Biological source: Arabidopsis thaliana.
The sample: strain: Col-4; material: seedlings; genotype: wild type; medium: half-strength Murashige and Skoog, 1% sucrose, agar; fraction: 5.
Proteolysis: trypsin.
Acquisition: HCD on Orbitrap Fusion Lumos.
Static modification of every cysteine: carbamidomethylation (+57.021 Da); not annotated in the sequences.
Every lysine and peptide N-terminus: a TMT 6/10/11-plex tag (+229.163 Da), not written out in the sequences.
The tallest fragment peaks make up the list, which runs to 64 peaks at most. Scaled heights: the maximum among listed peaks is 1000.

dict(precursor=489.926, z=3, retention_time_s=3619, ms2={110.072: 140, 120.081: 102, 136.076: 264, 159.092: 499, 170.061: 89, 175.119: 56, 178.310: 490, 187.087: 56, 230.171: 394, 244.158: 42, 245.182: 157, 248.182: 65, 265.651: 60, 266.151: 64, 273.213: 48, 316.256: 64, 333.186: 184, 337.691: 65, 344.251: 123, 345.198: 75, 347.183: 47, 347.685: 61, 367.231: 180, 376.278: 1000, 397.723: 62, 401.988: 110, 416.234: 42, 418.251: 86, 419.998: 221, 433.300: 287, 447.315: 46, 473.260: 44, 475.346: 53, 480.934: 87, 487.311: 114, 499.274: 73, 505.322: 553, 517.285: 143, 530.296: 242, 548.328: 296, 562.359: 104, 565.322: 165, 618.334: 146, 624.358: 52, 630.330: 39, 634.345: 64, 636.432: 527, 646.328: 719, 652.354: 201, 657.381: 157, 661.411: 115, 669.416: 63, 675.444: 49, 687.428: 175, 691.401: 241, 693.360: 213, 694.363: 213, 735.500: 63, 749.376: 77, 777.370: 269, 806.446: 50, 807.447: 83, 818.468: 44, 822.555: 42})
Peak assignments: y1 +K = 376.278, y2 +E = 505.322, y3 +W = 691.401, b1 +D = 345.198, b2 +A = 416.234, b3 +T = 517.285, b4 +E = 646.328, b5 +M = 777.370, y2-H2O = 487.311, y2-H2O^2 = 244.158, y3-NH3^2 = 337.691, b3-H2O = 499.274, a4 = 618.334, a5 = 749.376, immonium W = 159.092, tag ion = 230.171
Shortlist:
1. DATEMWEK [0.99]
Modified residues: only the fixed ones; Chemical formula: C59[13C]8H104N12[15N]2O20S; Theoretical neutral mass: 1466.7481 Da; Observed mass: 1466.756 Da; Order not fixed by the main ion series: none